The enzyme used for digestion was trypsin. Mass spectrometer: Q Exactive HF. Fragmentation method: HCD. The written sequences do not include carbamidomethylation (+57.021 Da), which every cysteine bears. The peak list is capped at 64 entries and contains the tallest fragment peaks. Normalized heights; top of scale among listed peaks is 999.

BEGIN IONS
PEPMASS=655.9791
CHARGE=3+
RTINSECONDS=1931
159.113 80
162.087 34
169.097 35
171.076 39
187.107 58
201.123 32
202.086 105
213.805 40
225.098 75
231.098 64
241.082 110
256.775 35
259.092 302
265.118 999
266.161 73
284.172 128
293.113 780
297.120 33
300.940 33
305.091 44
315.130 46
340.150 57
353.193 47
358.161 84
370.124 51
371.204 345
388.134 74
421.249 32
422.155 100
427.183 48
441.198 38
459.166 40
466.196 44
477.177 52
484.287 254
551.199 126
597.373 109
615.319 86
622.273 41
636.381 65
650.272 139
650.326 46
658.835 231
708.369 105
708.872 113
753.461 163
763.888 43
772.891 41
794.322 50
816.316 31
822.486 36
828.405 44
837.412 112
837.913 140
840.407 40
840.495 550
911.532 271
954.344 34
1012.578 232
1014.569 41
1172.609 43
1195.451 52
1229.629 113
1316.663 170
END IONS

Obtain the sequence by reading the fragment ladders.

The neutral mass of the precursor (m/z 655.9791, 3+) is 1964.915 Da.

The y-ion series, read from the C-terminus, with a start of 19.018 (water plus a proton):
y2 284.172: +265.154 = a mass that would fit H + K
y3 371.204: +87.032 = S
y4 484.287: +113.083 = L/I
y5 597.373: +113.086 = L/I
y(n) 753.461: +156.088 = a mass that would fit R, or G + V
y(n) 840.495: +87.034 = S
y(n) 911.532: +71.037 = A
y(n) 1012.578: +101.046 = T
y(n) 1172.609: +160.031 = C(+57.02)
y(n) 1229.629: +57.020 = G
y(n) 1316.663: +87.034 = S
Between the last y ion and the whole peptide (MH+): 649.26 = residues left unassigned

b series, N-terminal end first, starting from the mass of a proton (1.007):
b2 293.113: +292.106 = a mass that would fit E + Y
b3 422.155: +129.042 = E
b4 551.199: +129.044 = E
b5 650.272: +99.073 = V
b7 794.322: +144.050 = a mass that would fit G + S
b8 954.344: +160.022 = C(+57.02)

Sequence with mass gaps: [292.106]EEVSGCTAS[156.088]LLS[265.154]. Each L may be isoleucine.

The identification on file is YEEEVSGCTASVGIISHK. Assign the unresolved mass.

YE accounts for the 292.106 gap (calc. 292.106).
VG accounts for the 156.088 gap (calc. 156.090).
HK accounts for the 265.154 gap (calc. 265.154).
Peptide mass: 1964.915 Da (calculated).

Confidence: 0.99
Peak labels:
159.113,internal VS-CO
169.097,internal VS-H2O
187.107,internal VS
201.123,internal IS
225.098,internal SH
231.098,internal EE-CO
241.082,internal EE-H2O
259.092,internal EE
265.118,a2
266.161,y2-H2O
284.172,y2
293.113,b2
305.091,internal SGC
340.150,internal EEV-H2O
353.193,y3-H2O
358.161,internal EEV
370.124,internal EEE-H2O
371.204,y3
388.134,internal EEE
422.155,b3
484.287,y4
551.199,b4
597.373,y5
615.319,y12^2+
622.273,a5
636.381,y6-H2O
650.272,b5
650.326,y13-NH3^2+
658.835,y13^2+
708.369,y14^2+
708.872,y14^2+ 13C
753.461,y7
763.888,y15-H2O^2+
772.891,y15^2+
794.322,b7
822.486,y8-H2O
828.405,y16-H2O^2+
837.412,y16^2+
837.913,y16^2+ 13C
840.495,y8
911.532,y9
954.344,b8
1012.578,y10
1172.609,y11
1195.451,b11-H2O
1229.629,y12
1316.663,y13